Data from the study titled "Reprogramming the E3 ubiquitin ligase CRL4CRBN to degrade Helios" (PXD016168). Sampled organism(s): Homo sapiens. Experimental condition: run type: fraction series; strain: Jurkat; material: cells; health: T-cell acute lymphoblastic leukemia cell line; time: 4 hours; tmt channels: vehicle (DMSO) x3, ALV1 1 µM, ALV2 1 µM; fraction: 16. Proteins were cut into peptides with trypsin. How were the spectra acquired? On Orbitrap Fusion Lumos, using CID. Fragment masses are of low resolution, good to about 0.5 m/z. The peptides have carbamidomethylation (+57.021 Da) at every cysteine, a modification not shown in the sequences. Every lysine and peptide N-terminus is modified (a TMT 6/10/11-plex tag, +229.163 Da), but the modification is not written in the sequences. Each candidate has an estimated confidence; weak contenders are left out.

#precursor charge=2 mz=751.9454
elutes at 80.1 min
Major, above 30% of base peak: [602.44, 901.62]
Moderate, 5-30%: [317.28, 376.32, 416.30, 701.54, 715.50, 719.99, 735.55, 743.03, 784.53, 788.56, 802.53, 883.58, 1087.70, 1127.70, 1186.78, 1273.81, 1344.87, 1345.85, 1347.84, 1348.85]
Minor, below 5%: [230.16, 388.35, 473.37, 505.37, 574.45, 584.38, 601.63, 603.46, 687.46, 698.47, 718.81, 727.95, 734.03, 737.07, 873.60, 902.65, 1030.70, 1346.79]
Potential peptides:
  SVGELSVPEK, probability 0.99
Modifications: only the fixed ones
Chemical formula: C61[13C]8H117N13[15N]2O21
Calculated mass: 1501.8758 Da
Precursor mass error: +0.3 ppm
Backbone bonds with an ion: 8 of 9
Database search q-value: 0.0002
Measured neutral mass: 1501.876 Da
Order not fixed by the main ion series: V7-P8
Explained peaks:
ion	m/z
y3+ or b4+	602.44
y6+	901.62
b7-H2O+ or y6-H2O+	883.58
b6+	802.53
b5+	715.50
y1+	376.32
y5+	788.56
y8+	1087.70
prec-H2O++	743.03
y4+	701.54
b9+	1127.70
b6-H2O+	784.53
y9+	1186.78
b1+	317.28
b2+	416.30
b5-NH3+	698.47
a7+	873.60
a4+	574.45
b3+	473.37
y7+	1030.70
a5+	687.46
a2+	388.35
y2+	505.37
y6+ isotope	902.65